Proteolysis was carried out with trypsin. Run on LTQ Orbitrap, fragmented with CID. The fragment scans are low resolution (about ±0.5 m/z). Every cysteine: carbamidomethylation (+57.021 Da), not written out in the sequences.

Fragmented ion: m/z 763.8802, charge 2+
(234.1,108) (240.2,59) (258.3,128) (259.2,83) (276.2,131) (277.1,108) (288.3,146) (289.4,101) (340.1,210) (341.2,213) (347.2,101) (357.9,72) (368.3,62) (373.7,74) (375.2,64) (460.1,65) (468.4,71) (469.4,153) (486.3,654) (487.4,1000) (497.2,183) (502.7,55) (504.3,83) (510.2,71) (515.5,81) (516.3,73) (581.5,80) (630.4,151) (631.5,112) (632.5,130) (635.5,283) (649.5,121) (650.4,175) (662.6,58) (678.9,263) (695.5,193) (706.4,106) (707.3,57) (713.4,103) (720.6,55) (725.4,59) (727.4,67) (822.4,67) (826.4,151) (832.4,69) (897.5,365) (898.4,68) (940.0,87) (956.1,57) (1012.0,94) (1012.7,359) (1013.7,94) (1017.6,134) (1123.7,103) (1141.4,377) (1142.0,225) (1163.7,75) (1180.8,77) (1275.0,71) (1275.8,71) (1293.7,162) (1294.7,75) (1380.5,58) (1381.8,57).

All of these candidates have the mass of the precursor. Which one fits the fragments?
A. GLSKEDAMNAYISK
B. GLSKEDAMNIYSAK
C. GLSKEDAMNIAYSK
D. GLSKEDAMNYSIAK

GLSKEDAMNAYISK, option A. b and y ions matched in the spectrum: 19 for A, 14 for B, 16 for C and 13 for D.

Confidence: confident, 99%
Annotation: 240.2 -> b3-H2O, 258.3 -> b3, 368.3 -> b4-H2O, 487.4 -> a5, 515.5 -> b5, 581.5 -> y5, 630.4 -> b6, 635.5 -> y11^2, 678.9 -> y12^2, 695.5 -> y6, 826.4 -> y7, 832.4 -> b8, 897.5 -> y8, 898.4 -> y8 13C, 1012.7 -> y9, 1013.7 -> y9 13C, 1017.6 -> b10, 1141.4 -> y10, 1163.7 -> b11-NH3, 1180.8 -> b11, 1293.7 -> b12, 1294.7 -> b12 13C